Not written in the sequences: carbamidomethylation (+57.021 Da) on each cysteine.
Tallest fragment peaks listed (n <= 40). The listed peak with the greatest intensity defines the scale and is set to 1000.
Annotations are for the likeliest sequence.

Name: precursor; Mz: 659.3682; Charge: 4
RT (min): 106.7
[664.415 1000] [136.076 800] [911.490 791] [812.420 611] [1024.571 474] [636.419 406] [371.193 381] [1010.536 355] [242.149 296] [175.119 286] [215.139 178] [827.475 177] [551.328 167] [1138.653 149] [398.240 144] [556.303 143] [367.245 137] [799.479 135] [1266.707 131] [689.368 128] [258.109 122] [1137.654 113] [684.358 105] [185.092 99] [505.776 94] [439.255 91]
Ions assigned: y1 (175.119), y4 (556.303), y5 (684.358), y6 (812.420), y7 (911.490), y8 (1024.571), y9 (1137.654), y10 (1266.707), b3 (367.245), b5 (551.328), b6 (664.415), b7 (827.475), y11-NH3 2+ (689.368), b9-H2O (1010.536), b9-H2O 2+ (505.776), a6 (636.419), a7 (799.479), internal PS (185.092), internal LQ (242.149), internal QE (258.109), internal LQE (371.193), Imm-Y (136.076), y9 13C (1138.653)
Assignment: RPIPSIYNSVLQELIVQQHLMR
ID confidence: very strong
Mods: none
Formula: C118H196N34O32S
Theoretical neutral mass: 2633.4476 Da
Matched intensity: 95%
Bonds covered: 12 of 21
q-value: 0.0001
Source protein: Protein THYLAKOID FORMATION1, chloroplastic (KK1_022453, A0A151TP34)
Position in protein: 79-100
Organism: Cajanus cajan
Measured neutral mass: 2633.444 Da
Stretches of unproven order: R1-I3, P4-S5, N8-Q12, H19-M21

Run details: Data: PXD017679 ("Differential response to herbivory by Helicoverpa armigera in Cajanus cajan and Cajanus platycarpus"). Taxonomy: Cajanus cajan. Sample details: material: leaf. Digest: trypsin. Tandem mass spectra were obtained on Q Exactive HF.